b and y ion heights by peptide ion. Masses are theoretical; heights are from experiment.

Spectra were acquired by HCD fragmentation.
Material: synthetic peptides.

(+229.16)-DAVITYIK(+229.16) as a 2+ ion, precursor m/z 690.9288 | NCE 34
345.197 549 b1
376.276 749 y1
416.234 629 b2
489.360 380 y2
515.303 999 b3
628.387 579 b4
652.423 360 y3
729.434 370 b5
753.471 659 y4
866.555 500 y5
892.498 250 b6
965.623 150 y6
1005.582 190 b7
1036.660 200 y7

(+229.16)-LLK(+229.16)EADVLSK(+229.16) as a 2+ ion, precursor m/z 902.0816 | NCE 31
343.254 220 b1
376.276 450 y1
456.338 170 b2
463.308 320 y2
564.855 180 b6^2
576.392 250 y3
614.389 70 b7^2
670.931 90 b8^2
674.416 140 y8^2
675.460 919 y4
730.958 400 y9^2
790.487 170 y5
813.596 240 b3
861.524 300 y6
942.639 330 b4
990.567 240 y7
1013.676 140 b5
1128.703 999 b6
1227.771 270 b7
1340.855 250 b8
1347.825 190 y8
1427.887 140 b9
1460.909 180 y9

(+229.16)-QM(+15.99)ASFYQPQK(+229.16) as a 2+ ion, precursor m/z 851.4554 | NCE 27
358.229 260 b1
376.276 270 y1
504.334 30 y2
505.264 90 b2
576.301 100 b3
599.327 50 y8^2
601.387 999 y3
663.333 70 b4
729.446 160 y4
810.402 160 b5
892.509 160 y5
973.465 120 b6
1039.577 90 y6
1101.524 300 b7
1126.609 110 y7
1197.646 70 y8
1326.635 40 b9
1344.682 50 y9

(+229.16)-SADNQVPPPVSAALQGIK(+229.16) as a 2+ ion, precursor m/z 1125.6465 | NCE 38
317.202 60 b1
376.276 240 y1
388.239 60 b2
489.360 60 y2
503.266 380 b3
546.381 280 y3
617.309 240 b4
655.406 140 y11^2
674.440 150 y4
703.932 60 y12^2
745.368 999 b5
787.524 110 y5
844.436 679 b6
858.561 90 y6
929.598 40 y7
941.489 30 b7
1016.630 100 y8
1212.751 160 y10
1309.804 190 y11
1406.857 549 y12

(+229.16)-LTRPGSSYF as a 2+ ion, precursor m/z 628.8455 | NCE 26
166.086 300 y1
329.150 380 y2
343.254 290 b1
421.258 90 b6^2
444.302 80 b2
464.774 390 b7^2
546.306 999 b8^2
600.403 559 b3
657.288 589 y6
813.389 130 y7
914.437 470 y8
1091.605 90 b8

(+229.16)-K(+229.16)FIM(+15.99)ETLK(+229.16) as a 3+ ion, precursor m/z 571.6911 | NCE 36
294.218 310 b1^2
367.752 809 b2^2
376.276 619 y1
424.294 999 b3^2
489.360 509 y2
497.812 130 b4^2
562.333 170 b5^2
587.428 170 b1
590.407 579 y3
612.857 170 b6^2
669.399 90 b7^2
719.450 470 y4
734.497 120 b2
847.581 100 b3
866.485 130 y5
979.570 30 y6
1126.638 20 y7
1224.706 20 b6

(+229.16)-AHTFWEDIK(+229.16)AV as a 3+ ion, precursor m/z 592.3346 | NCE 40
118.086 50 y1
189.123 40 y2
219.637 410 b2^2
270.161 719 b3^2
301.207 490 b1
343.695 160 b4^2
436.734 170 b5^2
438.266 999 b2
501.256 250 b6^2
539.314 929 b3
546.381 889 y3
558.769 250 b7^2
659.465 370 y4
669.369 70 y9^2
686.382 649 b4
774.492 539 y5
872.462 80 b5
903.535 370 y6
1001.504 20 b6
1089.614 110 y7
1116.531 80 b7

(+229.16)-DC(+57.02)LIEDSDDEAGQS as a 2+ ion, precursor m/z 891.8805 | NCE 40
106.050 50 y1
234.108 40 y2
345.197 220 b1
505.228 629 b2
618.312 999 b3
731.396 619 b4
860.439 290 b5
975.465 330 b6
1062.497 30 b7
1177.524 90 b8
1292.551 150 b9
1421.594 30 b10

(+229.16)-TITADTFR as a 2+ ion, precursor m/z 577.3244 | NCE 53
175.119 999 y1
322.187 190 y2
331.218 689 b1
423.235 519 y3
444.302 400 b2
538.262 30 y4
545.350 310 b3
609.299 40 y5
616.387 110 b4
710.347 40 y6
731.414 310 b5
823.431 30 y7

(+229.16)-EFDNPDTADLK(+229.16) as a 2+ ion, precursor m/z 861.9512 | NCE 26
359.213 190 b1
376.276 200 y1
489.360 759 y2
506.281 100 b2
604.387 90 y3
621.308 999 b3
675.424 70 y4
735.351 340 b4
776.472 350 y5
832.404 20 b5
891.498 50 y6
947.431 330 b6
988.551 370 y7
1048.479 40 b7
1102.594 709 y8
1119.516 50 b8
1217.621 120 y9
1234.542 549 b9
1347.627 80 b10
1364.690 140 y10